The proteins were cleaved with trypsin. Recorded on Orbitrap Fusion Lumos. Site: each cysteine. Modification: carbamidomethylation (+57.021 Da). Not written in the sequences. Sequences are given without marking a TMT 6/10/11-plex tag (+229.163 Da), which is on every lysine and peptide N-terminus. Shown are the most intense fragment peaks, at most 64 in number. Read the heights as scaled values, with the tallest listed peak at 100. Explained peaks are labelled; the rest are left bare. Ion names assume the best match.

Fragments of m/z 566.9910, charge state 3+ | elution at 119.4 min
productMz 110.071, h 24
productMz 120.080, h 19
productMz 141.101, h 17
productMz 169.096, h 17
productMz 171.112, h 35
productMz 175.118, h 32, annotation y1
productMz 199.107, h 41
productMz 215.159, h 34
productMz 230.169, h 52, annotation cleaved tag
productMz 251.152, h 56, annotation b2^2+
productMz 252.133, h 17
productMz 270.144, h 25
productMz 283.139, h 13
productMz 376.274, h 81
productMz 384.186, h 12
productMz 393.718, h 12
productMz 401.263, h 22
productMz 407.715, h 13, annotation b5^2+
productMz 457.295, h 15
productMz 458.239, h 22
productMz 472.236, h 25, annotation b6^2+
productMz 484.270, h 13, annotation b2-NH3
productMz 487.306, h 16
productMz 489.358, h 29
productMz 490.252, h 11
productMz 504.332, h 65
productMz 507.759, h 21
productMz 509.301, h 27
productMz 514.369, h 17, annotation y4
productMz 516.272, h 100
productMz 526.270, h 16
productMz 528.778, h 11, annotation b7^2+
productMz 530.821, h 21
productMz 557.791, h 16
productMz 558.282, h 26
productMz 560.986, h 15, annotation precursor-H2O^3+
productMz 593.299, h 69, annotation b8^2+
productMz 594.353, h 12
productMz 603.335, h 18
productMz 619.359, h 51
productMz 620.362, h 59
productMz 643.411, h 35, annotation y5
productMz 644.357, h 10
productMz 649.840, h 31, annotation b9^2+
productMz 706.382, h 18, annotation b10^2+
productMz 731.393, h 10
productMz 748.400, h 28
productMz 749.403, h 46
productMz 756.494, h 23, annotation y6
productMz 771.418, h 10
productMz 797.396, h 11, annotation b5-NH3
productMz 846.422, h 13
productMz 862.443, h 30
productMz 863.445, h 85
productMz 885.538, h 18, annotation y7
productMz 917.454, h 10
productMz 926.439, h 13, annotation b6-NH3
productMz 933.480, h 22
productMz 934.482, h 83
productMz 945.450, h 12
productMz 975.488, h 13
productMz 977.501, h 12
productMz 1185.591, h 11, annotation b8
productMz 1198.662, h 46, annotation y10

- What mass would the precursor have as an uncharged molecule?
  1697.951 Da = 3 × (m/z − 1.00728).

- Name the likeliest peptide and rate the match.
  RDPSEEIEILLR
Match probability: 0.99

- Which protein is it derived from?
  Ribosomal protein S6 kinase (RPS6KA2, A0ABI7YPK5), residues 529 to 540; number of other genes with the same peptide: 1.

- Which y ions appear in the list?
  y1, y4, y5, y6, y7 and y10.

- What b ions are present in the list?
  b2, b5, b6, b7, b8, b9 and b10.